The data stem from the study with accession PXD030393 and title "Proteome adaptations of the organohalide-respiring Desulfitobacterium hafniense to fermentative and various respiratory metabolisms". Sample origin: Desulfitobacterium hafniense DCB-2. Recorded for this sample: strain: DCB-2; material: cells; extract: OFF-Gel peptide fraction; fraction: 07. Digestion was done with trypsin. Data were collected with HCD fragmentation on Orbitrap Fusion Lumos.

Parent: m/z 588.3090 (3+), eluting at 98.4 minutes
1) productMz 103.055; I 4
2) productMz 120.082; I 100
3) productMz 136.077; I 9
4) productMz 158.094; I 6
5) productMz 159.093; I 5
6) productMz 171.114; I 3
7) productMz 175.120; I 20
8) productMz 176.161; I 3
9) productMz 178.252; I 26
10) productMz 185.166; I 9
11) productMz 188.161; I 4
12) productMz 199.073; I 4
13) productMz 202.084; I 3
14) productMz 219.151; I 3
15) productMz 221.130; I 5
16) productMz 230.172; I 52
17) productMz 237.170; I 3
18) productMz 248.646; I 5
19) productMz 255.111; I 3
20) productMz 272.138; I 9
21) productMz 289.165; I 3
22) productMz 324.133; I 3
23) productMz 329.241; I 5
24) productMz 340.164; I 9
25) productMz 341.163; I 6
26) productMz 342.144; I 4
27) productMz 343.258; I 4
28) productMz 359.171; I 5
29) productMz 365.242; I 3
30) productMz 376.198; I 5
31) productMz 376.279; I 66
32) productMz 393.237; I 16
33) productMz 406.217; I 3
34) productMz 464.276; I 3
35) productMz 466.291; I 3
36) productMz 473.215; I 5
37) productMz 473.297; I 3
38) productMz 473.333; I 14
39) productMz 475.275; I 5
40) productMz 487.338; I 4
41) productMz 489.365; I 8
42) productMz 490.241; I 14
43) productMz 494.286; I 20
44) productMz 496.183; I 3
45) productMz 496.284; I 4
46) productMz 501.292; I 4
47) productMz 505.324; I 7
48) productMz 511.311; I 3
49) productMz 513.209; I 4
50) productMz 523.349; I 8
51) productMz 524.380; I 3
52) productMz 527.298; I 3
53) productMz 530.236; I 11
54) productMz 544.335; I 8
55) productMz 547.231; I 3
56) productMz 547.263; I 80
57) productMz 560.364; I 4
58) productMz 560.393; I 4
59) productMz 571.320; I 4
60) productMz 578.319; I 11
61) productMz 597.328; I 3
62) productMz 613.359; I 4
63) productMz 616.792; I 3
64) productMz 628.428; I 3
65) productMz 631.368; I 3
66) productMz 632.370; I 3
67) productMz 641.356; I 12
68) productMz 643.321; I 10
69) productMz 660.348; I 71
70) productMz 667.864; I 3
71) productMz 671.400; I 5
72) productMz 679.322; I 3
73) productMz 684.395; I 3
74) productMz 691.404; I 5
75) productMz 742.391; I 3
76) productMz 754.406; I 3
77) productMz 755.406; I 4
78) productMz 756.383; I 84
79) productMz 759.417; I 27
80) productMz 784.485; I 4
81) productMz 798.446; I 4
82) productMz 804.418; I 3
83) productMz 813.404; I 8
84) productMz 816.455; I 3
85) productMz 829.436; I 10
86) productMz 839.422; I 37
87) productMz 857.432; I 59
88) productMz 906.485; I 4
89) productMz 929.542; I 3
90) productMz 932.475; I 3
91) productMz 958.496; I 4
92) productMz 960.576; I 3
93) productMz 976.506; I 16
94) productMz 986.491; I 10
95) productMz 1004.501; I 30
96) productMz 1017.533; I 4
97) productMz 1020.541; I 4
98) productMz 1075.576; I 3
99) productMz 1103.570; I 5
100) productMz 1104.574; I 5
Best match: (+229.16)-YTFDTFVIGNSNR (prob. 0.99)
Modifications: a TMT 6/10/11-plex tag on the N-terminus
Explained intensity: 67%
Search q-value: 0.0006
Measured neutral mass: 1761.905 Da
Residues whose order the peaks leave open: none
Ions assigned: imm F = 120.082, b4 = 756.383, y5 = 547.263, y6 = 660.348, b5 = 857.432, whole tag = 230.172, b5-H2O = 839.422, b6 = 1004.501, y7 = 759.417, y1 = 175.120, b2 = 494.286, b1 = 393.237, a6 = 976.506, y4 = 490.241, b3 = 641.356, y5-NH3 = 530.236, b6-H2O = 986.491, a5 = 829.436, y6-NH3 = 643.321, imm Y = 136.077, y2-NH3 = 272.138, y1-NH3 = 158.094, y4-NH3 = 473.215, y3 = 376.198, y3-NH3 = 359.171, b7 13C = 1104.574, b7 = 1103.570, a3 = 613.359, y8 = 906.485, int(NS) = 202.084, a2 = 466.291, y2 = 289.165, int(IG) = 171.114, y7-NH3 = 742.391, a1 = 365.242, a7 = 1075.576